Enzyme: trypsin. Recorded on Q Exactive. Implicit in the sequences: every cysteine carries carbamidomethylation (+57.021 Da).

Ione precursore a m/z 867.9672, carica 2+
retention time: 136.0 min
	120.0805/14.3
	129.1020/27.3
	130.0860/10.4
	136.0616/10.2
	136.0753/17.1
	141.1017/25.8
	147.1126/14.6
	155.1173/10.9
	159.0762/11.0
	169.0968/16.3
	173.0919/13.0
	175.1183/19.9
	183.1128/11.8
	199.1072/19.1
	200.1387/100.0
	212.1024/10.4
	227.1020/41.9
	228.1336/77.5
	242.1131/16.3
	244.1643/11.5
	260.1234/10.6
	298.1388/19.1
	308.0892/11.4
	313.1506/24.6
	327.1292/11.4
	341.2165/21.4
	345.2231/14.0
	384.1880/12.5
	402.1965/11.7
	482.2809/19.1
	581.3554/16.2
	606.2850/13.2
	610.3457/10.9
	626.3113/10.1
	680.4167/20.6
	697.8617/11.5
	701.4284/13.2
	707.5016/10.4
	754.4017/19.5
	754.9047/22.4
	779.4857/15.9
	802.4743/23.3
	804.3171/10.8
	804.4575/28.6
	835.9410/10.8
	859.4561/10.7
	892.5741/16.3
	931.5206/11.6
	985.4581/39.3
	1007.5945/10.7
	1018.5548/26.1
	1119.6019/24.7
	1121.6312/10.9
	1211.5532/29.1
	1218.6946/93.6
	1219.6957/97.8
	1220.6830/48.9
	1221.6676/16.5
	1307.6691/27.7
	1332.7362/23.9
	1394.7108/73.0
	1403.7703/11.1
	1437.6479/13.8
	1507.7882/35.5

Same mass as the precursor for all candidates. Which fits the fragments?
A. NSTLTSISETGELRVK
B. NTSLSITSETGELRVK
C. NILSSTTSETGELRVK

C = NILSSTTSETGELRVK.

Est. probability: 0.99
Ions assigned: {"y1-H2O": 129.1020, "y1-NH3": 130.0860, "y1": 147.1126, "a2": 200.1387, "b2": 228.1336, "b3": 341.2165, "y13 2+": 697.8617, "y6": 701.4284, "y14 2+": 754.4017, "y14 2+ iso1": 754.9047, "y7": 802.4743, "parent-NH3 2+": 859.4561, "y8": 931.5206, "y9": 1018.5548, "y10": 1119.6019, "y12": 1307.6691, "y13": 1394.7108, "y14": 1507.7882}
Probable co-eluting peptide: APEPEPEPFDNTTYK [z=2] - b2 169.0968, b3 298.1388, y5 626.3113, y8 985.4581, y10 1211.5532, y12 1437.6479